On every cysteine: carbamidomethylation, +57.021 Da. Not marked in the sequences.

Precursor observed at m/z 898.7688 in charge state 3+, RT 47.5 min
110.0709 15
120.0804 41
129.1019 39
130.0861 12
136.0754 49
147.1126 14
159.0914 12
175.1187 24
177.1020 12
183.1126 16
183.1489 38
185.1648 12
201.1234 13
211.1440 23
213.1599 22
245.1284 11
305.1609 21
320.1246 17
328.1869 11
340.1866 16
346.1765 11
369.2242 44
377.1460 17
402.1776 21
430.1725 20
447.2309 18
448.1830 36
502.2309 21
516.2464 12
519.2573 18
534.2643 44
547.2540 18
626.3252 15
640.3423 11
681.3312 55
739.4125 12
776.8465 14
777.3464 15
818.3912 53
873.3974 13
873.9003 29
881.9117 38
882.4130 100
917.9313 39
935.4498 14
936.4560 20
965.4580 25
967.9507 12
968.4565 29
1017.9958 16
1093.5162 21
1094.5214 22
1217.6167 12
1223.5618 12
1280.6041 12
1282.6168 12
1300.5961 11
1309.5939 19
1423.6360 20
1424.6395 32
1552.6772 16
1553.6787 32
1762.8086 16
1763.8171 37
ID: AGGFDVLVTAPIENSEQFHFSGQSR as its M+1 isotope
Estimated probability: 65%
Other contenders: AGGFDVLVTAPIEN(deam)SEQFHFSGQSR - 15%
Precursor neutral mass: 2693.285 Da (M+1 peak)
Matched peaks, taking the likeliest candidate:
882.4130: y15 2+ 13C
681.3312: y6
818.3912: y7
534.2643: y5
120.0804: immonium F
881.9117: y15 2+
1763.8171: y15 13C
448.1830: b5
1553.6787: y13 13C
1424.6395: y12 13C
968.4565: y17 2+ 13C
873.9003: y15-NH3 2+ 13C
965.4580: y8
175.1187: y1
1094.5214: y9 13C
1093.5162: y9
1423.6360: y12
430.1725: b5-H2O
1309.5939: y11
447.2309: y4
547.2540: b6
519.2573: a6
320.1246: internal GFD
377.1460: internal GGFD
1762.8086: y15
340.1866: internal PIE
1552.6772: y13
777.3464: y13 2+ 13C
110.0709: immonium H
776.8465: y13 2+
873.3974: y15-NH3 2+
967.9507: y17 2+
328.1869: internal DVL

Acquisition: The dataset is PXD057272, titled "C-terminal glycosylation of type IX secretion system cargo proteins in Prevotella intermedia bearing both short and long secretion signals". The sample was sourced from Prevotella intermedia ATCC 25611 = DSM 20706. The sample: strain: ATCC 25611; medium: brain-heart infusion and tryptic soy broth with hemin, vitamin K and cysteine; time: 24 h growth. Cleaved with trypsin. Acquired on Orbitrap Fusion Lumos.